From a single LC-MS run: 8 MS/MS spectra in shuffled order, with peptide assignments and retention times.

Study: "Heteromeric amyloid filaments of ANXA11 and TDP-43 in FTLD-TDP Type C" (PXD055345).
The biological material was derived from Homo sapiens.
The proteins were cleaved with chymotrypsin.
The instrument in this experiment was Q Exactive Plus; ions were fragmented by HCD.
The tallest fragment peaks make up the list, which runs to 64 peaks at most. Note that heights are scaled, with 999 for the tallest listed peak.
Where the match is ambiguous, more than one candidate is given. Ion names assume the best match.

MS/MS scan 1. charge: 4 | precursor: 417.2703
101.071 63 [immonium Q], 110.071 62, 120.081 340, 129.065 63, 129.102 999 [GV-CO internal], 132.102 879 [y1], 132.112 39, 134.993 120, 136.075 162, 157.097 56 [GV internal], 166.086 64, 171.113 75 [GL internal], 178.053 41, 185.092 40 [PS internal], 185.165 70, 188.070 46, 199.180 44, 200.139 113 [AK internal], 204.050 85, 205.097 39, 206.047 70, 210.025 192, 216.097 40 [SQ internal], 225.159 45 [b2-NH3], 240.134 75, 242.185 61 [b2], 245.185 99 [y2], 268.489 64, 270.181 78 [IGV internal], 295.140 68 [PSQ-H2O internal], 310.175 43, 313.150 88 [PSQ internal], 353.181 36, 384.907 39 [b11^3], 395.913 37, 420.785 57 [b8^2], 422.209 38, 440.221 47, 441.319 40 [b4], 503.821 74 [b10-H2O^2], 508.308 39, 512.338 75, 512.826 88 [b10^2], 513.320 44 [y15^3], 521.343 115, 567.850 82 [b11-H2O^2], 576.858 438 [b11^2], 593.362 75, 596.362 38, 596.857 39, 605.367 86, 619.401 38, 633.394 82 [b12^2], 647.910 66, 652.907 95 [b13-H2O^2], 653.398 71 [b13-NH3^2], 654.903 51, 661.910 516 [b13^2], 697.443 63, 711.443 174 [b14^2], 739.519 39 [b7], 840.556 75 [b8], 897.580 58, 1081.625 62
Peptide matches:
- KLAKKGLTPSQIGVIL (confidence 0.99)
Retention time: 76.8 min

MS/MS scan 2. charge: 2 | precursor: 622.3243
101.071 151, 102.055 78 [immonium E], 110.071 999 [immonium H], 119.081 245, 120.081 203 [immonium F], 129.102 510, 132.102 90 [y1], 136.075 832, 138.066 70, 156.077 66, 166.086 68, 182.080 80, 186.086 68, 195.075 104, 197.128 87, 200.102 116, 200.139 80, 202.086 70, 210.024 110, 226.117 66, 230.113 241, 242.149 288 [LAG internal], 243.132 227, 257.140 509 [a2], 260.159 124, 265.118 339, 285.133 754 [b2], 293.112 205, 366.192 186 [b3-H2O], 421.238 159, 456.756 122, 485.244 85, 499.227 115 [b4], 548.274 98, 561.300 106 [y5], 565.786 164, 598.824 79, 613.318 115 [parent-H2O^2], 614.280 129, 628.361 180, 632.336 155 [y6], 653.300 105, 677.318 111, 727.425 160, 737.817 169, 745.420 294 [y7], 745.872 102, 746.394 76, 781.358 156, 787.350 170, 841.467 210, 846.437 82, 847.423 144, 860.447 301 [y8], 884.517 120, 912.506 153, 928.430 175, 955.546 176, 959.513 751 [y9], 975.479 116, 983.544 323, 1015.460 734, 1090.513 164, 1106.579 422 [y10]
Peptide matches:
- HFVDLAGSERL (confidence 0.99)
Retention time: 66.5 min

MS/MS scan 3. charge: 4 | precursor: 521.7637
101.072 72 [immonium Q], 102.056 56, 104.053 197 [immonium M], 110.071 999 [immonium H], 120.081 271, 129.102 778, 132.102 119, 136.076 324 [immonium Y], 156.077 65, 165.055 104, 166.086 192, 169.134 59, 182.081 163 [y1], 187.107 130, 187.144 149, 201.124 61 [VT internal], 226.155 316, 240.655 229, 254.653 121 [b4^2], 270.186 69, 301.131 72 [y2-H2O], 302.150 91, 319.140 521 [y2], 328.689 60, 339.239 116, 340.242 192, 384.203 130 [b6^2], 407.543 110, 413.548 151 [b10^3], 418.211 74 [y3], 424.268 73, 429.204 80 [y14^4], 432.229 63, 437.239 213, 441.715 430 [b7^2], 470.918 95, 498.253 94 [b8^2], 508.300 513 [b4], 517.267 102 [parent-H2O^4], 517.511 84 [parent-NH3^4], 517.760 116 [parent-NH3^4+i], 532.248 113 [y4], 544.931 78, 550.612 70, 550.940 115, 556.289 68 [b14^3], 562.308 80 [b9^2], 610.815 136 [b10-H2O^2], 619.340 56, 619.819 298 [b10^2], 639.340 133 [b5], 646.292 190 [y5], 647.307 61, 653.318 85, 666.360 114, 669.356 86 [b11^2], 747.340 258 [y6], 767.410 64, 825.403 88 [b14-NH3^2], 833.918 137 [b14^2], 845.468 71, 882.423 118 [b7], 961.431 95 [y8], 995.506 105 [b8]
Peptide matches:
- IRTHMQDLKDVTNNVHY (confidence 0.99)
Retention time: 58.6 min

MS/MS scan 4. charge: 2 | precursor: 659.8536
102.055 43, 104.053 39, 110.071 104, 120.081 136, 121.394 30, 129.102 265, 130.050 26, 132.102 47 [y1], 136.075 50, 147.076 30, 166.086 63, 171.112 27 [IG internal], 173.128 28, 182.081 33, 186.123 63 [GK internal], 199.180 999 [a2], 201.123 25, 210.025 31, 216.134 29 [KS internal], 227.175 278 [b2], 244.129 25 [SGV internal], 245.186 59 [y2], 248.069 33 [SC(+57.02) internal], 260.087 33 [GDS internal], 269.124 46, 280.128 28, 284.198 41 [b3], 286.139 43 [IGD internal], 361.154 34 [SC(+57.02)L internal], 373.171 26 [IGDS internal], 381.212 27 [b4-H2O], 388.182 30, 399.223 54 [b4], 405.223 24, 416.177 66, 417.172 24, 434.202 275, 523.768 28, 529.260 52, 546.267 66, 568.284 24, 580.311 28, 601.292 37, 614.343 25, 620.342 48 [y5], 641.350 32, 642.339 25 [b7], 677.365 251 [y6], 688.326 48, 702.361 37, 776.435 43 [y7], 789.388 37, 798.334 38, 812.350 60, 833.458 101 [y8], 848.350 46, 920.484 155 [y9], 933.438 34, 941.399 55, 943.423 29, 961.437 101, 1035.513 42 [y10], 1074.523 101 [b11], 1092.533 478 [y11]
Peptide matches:
- LIGDSGVGKSC(+57.02)LL (confidence 0.95)
Retention time: 77.0 min

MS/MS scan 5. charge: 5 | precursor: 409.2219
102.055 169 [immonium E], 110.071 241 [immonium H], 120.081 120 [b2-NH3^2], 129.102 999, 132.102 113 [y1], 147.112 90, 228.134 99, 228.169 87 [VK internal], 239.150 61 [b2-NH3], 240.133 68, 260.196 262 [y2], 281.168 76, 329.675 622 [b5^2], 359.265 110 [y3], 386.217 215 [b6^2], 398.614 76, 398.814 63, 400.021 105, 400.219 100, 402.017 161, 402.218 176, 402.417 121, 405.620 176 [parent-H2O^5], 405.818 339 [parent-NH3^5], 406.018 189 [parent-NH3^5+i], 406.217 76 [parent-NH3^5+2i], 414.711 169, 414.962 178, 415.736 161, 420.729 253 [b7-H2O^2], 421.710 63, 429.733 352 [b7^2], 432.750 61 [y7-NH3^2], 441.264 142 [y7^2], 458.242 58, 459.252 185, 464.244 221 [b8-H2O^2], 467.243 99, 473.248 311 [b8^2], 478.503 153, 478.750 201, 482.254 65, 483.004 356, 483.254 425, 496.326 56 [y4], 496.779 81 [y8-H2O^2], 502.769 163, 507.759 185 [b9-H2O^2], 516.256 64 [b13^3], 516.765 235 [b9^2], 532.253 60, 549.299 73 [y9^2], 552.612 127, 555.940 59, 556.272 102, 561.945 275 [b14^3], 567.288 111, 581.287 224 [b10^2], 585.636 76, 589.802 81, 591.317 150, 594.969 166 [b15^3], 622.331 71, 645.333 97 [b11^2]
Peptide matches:
- VRMRDLSSSEKQEHVKL (confidence 0.99)
Retention time: 38.1 min

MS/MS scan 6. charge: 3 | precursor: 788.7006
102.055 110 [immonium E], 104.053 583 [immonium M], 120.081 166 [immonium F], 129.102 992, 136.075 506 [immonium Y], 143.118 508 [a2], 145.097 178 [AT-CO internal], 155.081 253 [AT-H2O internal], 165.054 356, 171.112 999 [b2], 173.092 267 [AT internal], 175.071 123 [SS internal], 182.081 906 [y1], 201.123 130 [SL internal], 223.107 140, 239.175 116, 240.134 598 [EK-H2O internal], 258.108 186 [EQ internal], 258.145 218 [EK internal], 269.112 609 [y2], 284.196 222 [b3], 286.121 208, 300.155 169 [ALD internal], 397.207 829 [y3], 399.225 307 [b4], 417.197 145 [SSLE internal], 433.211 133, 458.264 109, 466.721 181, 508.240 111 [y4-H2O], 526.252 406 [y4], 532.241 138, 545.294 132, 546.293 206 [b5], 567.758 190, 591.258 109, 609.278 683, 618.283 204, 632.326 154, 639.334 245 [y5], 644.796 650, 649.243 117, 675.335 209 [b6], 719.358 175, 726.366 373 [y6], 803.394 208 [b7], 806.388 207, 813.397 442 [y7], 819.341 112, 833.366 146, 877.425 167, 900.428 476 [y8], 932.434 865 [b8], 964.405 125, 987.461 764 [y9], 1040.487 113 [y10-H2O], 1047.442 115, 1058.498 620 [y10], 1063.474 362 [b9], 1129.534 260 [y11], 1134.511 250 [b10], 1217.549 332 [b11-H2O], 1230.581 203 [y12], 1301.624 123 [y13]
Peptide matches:
- VALDFEQEMATAASSSSLEKSY (confidence 0.99)
Retention time: 95.4 min

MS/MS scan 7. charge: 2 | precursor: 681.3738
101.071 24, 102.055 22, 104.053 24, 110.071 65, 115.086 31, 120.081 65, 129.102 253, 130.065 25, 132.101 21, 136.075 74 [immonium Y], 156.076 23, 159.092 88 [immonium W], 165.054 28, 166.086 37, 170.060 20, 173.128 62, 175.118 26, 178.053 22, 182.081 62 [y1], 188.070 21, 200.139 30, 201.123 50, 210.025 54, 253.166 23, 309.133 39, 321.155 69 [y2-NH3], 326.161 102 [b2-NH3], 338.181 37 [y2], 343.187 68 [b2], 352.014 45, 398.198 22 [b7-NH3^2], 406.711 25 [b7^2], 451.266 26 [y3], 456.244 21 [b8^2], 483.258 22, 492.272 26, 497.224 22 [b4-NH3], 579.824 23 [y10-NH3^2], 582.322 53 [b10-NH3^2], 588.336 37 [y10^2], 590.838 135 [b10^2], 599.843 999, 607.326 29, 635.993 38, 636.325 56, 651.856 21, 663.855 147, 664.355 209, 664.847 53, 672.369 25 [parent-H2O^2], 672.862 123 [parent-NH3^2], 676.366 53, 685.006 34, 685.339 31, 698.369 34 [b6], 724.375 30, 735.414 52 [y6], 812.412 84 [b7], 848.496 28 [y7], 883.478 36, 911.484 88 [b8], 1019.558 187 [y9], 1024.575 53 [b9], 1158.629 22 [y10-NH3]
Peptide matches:
- WRGNLANVIRY (confidence 0.99)
Retention time: 77.1 min

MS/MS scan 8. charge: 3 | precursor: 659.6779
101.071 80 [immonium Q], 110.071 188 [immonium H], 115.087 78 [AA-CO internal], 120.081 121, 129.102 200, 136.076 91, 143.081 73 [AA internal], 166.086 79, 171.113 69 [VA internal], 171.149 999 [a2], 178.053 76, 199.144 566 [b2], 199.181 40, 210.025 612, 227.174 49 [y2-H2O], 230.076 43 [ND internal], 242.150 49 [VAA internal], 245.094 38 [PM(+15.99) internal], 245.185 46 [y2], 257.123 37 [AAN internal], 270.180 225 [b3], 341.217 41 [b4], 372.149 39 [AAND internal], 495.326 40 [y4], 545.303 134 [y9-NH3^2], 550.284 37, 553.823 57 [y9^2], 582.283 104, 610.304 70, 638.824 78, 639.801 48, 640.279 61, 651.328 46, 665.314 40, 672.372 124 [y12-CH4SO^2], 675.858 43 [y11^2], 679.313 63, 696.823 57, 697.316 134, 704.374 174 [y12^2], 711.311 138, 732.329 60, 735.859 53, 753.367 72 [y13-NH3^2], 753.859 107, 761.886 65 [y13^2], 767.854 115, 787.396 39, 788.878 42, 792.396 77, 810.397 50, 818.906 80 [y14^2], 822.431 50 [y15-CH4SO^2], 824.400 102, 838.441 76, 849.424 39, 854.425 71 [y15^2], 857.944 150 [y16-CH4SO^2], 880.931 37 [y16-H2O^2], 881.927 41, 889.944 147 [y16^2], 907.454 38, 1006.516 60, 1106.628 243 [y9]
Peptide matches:
- VVAANDGPM(+15.99)PQTREHLLL (confidence 0.99)
Retention time: 66.9 min